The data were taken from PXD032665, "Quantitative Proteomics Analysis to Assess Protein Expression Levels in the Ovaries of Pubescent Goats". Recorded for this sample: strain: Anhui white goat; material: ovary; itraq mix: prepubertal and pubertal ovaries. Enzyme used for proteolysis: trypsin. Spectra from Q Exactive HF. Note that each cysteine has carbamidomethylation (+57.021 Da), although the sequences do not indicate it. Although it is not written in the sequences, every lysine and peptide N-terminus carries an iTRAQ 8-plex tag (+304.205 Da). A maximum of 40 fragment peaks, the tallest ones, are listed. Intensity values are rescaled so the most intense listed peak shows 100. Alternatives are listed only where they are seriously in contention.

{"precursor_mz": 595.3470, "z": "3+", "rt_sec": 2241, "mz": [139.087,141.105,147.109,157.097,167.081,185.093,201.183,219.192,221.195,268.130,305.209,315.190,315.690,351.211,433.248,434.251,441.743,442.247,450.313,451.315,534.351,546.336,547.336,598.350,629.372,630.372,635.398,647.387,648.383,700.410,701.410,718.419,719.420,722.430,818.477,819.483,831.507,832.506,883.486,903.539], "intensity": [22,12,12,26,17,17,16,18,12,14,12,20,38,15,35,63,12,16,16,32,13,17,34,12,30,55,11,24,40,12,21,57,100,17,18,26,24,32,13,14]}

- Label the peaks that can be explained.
  451.315 y1
598.350 y2
883.486 y5
442.247 y5++
434.251 b1
547.336 b2
534.351 y2-CH4SO
635.398 y3-CH4SO
722.430 y4-CH4SO
819.483 y5-CH4SO
305.209 cleaved tag

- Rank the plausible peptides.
  1) EIVALAPSTM(ox)K, 90%

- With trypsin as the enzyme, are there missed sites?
  Count: 0.

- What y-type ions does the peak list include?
  y1, y2 and y5.